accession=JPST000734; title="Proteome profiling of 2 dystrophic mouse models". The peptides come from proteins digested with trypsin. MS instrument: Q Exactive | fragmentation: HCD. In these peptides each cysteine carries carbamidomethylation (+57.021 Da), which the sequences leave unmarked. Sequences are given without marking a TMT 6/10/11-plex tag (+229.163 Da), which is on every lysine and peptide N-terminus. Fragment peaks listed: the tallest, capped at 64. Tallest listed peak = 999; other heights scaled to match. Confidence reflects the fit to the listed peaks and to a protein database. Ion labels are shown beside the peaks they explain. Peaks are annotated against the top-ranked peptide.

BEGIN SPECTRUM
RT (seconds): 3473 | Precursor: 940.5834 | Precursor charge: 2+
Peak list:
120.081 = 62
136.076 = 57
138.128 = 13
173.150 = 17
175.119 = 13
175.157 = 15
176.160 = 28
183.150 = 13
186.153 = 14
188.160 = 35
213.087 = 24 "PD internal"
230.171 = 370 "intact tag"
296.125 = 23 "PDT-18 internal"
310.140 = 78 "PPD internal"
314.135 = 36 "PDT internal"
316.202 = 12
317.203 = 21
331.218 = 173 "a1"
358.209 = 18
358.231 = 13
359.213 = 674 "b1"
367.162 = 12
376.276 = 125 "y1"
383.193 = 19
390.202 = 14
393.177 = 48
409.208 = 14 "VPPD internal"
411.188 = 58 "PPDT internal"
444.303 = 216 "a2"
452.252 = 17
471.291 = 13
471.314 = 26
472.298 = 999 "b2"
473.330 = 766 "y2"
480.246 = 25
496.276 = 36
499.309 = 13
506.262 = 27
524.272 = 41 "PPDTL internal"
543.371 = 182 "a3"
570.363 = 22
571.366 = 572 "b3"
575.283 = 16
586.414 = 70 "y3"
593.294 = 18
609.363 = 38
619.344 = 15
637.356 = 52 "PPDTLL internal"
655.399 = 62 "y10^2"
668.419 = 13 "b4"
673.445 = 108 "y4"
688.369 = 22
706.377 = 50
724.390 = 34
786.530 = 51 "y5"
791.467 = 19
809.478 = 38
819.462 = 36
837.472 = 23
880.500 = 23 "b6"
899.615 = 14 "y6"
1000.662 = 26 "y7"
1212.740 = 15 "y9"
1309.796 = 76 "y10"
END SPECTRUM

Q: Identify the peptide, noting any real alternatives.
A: ELVPPDTLLSLPK
Est. probability: 99%